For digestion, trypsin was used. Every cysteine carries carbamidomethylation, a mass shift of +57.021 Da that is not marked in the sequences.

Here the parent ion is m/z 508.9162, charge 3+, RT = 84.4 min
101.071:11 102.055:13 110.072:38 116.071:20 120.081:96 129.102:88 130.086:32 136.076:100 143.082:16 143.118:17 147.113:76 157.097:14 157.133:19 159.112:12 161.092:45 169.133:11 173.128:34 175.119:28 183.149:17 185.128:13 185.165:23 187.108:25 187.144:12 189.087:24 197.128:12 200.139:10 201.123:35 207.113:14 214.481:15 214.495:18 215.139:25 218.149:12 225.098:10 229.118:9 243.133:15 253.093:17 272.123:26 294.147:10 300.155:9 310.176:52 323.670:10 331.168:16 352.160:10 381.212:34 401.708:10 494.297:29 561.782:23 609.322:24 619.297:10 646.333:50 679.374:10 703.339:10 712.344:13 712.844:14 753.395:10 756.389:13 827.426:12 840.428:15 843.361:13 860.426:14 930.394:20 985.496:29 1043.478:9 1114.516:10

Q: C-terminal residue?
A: Residue: lysine (K).

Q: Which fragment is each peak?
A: 147.113 -> y1 +K, 310.176 -> y2 +Y, 381.212 -> y3 +A, 494.297 -> y4 +I, 609.322 -> y5 +D, 756.389 -> y6 +F, 827.426 -> y7 +A, 985.496 -> y9 +GT, 561.782 -> y10 2+ +H, 619.297 -> y11 2+ +D, 712.344 -> y13 2+ +SV, 189.087 -> b2 +TS, 129.102 -> y1-H2O, 130.086 -> y1-NH3, 703.339 -> y13-H2O 2+, 161.092 -> a2, 157.133 -> internal IA-CO, 159.112 -> internal SV-CO, 185.128 -> internal IA, 187.108 -> internal SV, 201.123 -> internal DI-CO, 225.098 -> internal DH-CO, 229.118 -> internal DI, 253.093 -> internal DH, 300.155 -> internal DIA, 352.160 -> internal VDH, 110.072 -> immonium H, 120.081 -> immonium F, 136.076 -> immonium Y, 712.844 -> y13 2+ isotope

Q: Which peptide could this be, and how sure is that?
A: TSVDHGTAFDIAYK [confident, 99%]